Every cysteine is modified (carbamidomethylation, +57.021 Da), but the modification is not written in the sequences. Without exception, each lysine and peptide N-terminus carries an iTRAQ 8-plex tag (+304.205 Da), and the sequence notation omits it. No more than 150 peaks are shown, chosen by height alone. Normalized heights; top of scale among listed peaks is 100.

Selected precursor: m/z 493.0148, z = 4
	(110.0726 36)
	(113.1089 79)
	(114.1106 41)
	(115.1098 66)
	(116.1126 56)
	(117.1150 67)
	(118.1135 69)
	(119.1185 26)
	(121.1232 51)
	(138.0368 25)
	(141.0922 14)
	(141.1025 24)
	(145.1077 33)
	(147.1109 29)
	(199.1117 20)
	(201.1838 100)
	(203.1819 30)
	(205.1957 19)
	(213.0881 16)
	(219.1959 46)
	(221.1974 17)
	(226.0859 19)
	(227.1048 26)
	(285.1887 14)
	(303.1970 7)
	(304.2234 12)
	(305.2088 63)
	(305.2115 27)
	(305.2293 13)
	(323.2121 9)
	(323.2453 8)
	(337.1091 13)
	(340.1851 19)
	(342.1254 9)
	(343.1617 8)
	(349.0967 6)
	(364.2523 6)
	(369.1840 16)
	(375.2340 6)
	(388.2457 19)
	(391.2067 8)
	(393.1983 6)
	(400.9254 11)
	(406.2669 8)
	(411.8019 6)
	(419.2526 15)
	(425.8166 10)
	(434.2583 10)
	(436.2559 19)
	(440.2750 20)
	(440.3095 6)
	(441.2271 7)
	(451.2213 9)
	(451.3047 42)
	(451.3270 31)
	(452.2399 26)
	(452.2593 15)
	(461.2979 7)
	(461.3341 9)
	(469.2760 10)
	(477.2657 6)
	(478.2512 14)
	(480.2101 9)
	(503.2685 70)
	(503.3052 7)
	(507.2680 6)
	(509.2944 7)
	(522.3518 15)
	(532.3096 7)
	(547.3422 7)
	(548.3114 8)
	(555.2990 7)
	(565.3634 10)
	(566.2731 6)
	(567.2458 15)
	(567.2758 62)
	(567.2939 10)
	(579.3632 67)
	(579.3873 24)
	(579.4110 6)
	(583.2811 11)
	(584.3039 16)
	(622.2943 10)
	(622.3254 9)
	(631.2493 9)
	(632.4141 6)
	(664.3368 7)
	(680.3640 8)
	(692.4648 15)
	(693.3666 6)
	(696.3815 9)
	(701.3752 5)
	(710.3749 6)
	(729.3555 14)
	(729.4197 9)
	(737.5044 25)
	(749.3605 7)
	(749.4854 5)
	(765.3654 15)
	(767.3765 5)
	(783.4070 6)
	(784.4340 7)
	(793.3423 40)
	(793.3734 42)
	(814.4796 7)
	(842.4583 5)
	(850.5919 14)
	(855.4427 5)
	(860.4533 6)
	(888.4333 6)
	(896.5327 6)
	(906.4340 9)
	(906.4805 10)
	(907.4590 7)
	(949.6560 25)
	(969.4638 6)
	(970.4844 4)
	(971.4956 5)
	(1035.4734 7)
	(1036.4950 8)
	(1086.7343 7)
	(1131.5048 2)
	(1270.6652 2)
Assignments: 451.3270 is y1, 522.3518 is y2, 579.3873 is y3, 692.4648 is y4, 532.3096 is y7(2+), 452.2399 is b1, 567.2758 is b2, 664.3368 is b3, 793.3734 is b4, 842.4583 is b5-CH4SO, 888.4333 is b5-H2O, 113.1089 is reporter ion, 114.1106 is reporter ion, 115.1098 is reporter ion, 116.1126 is reporter ion, 117.1150 is reporter ion, 118.1135 is reporter ion, 119.1185 is reporter ion
Candidates, best first: {"M[Oxidation]DPELENQIGAK": 0.90}
Mods: oxidation on M1; Molecular formula: C70[13C]14H141N21[15N]2O28S; Share of listed intensity explained: 29%; Protein: Formate dehydrogenase, mitochondrial (Ahy_A05g022553, A0A444Z225); Protein positions: 230-241; Residues whose order the peaks leave open: E6-Q8

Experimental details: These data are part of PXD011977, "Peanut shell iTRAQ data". Sample from Arachis hypogaea. Cleaved with trypsin. The experiment used TripleTOF 5600 as its mass spectrometer.